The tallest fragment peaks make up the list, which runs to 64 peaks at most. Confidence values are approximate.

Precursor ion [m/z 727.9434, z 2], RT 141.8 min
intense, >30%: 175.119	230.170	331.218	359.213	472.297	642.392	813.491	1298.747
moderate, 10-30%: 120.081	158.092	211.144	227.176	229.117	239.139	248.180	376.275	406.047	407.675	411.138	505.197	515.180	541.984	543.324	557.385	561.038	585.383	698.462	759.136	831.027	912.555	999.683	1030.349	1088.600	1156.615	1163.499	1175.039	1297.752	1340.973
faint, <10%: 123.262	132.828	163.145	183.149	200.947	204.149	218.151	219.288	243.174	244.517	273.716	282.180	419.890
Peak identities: {"y(1)": 175.119, "y(5)": 543.324, "y(6)": 642.392, "b(1)": 359.213, "b(2)": 472.297, "b(3)": 585.383, "b(4)": 698.462, "b(5)": 813.491, "b(6)": 912.555, "y(1)-NH3": 158.092, "a(1)": 331.218, "a(3)": 557.385, "int PL-CO": 183.149, "int PL": 211.144, "int II": 227.176, "int ID": 229.117, "int PLA": 282.180, "cleaved tag": 230.170}
Call: [TMT6plex]-EIIIDVPLASR
Confidence: 0.99
Precursor error: +1.0 ppm | Backbone bonds with an ion: 7 of 10 | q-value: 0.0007 | Observed mass: 1453.872 Da | Order not fixed by the main ion series: P7-S10

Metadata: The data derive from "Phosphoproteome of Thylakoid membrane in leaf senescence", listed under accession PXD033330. Derived from Arabidopsis thaliana. Sample conditions: material: leaf thylakoid membrane; extract: phosphopeptides (Fe3+-NTA IMAC enrichment); fraction: 03. The digestion used trypsin. The mass spectrometer was Q Exactive.